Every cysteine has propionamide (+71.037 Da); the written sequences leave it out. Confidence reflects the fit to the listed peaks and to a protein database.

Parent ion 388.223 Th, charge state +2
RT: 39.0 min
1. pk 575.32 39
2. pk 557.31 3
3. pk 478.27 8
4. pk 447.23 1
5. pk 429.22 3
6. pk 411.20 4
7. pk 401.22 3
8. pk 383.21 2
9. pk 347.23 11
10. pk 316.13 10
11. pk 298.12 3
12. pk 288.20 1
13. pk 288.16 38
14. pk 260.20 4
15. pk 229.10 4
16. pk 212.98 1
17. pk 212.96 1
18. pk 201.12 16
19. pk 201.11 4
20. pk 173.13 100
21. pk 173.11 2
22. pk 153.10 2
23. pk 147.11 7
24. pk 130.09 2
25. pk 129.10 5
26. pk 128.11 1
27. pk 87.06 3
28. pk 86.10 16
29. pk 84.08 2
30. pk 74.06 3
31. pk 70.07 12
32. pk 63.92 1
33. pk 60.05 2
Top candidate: SLPMSLK (0.99)
Molecular formula: C34H62N8O10S | Calculated mass: 774.4310 Da | Bonds covered: 5 of 6 | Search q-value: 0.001
Ions assigned: {"147.11": "y1", "260.20": "y2", "347.23": "y3", "478.27": "y4", "575.32": "y5", "288.16": "y5++", "201.12": "b2", "429.22": "b4", "129.10": "y1-H2O", "130.09": "y1-NH3", "557.31": "y5-H2O", "411.20": "b4-H2O", "60.05": "a1", "173.13": "a2", "401.22": "a4", "201.11": "internal-PM-CO", "229.10": "internal-PM", "298.12": "internal-PMS-H2O", "316.13": "internal-PMS", "70.07": "immonium P", "84.08": "immonium K-NH3", "86.10": "immonium L/I"}

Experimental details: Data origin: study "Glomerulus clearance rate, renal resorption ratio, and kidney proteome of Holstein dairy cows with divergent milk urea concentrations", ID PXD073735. The sample comes from Bos taurus. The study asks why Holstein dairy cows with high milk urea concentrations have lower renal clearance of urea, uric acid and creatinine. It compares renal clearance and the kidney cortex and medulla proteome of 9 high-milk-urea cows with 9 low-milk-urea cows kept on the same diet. The sample was digested using trypsin. Analysis was carried out on Q Exactive HF.